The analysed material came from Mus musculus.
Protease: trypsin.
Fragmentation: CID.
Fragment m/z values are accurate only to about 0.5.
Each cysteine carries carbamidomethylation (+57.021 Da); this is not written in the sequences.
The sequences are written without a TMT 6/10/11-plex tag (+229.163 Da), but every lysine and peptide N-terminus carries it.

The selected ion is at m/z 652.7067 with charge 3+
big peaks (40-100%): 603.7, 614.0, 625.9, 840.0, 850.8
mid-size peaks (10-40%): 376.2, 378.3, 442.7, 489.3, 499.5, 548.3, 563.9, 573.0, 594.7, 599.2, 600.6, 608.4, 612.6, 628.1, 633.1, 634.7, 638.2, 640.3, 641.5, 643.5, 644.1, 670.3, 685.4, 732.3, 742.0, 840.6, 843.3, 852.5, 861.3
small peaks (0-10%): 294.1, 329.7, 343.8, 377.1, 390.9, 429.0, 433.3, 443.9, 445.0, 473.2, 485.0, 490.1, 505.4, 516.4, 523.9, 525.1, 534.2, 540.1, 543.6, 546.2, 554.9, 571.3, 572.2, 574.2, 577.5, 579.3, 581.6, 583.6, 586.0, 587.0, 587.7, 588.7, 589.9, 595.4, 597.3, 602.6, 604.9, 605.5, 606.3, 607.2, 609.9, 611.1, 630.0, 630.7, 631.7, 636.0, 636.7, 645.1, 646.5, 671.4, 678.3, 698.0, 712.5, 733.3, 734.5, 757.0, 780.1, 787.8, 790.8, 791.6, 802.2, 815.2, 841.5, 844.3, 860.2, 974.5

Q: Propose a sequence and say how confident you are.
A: KGWELQS(ph)RGK, 99%

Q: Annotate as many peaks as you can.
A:
* 376.2 = y1
* 433.3 = y2
* 442.7 = y5++
* 499.5 = y6++
* 563.9 = y7++
* 685.4 = y9++
* 600.6 = b6++
* 742.0 = b9-H3PO4++
* 377.1 = y1 13C